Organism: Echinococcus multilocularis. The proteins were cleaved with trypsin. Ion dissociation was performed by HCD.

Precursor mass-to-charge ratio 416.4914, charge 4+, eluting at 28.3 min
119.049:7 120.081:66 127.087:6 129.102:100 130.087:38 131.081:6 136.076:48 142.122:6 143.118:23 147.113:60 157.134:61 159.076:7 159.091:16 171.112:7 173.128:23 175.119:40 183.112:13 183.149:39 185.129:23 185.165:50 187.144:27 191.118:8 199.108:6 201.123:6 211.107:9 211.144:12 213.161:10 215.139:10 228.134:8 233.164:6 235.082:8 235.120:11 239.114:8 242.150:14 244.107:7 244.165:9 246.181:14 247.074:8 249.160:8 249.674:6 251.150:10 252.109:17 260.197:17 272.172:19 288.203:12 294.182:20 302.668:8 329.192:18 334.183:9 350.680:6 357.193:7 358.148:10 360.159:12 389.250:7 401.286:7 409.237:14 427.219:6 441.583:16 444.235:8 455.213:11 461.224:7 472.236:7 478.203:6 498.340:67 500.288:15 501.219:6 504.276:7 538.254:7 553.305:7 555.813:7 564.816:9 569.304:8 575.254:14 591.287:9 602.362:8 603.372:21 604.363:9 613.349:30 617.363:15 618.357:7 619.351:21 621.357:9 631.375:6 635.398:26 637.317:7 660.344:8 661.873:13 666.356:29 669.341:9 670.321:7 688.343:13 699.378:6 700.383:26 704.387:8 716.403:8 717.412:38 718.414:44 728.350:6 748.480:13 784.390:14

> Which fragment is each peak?
498.340 -> y4, 157.134 -> a2, 175.119 -> y1, 613.349 -> y11^2, 635.398 -> y5, 185.129 -> b2, 294.182 -> VPP internal, 252.109 -> GGH internal, 441.583 -> y12^3, 242.150 -> b3, 409.237 -> y11^3, 575.254 -> PPEGGH internal, 748.480 -> y6, 661.873 -> y12^2, 288.203 -> y2, 591.287 -> PEGGHL internal, 564.816 -> y10^2, 555.813 -> y10-H2O^2, 401.286 -> y3, 478.203 -> PEGGH internal, 249.674 -> y4^2

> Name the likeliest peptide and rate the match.
ALGVPPEGGHLHPLLR (confident, 99%)

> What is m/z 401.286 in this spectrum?
Assignment for m/z 401.286: y3, i.e. the last 3 residues (LLR), charge 1+.

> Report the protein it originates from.
phenylalanine--tRNA ligase (EmuJ_001147900, A0A068YFX1), residues 206 to 221.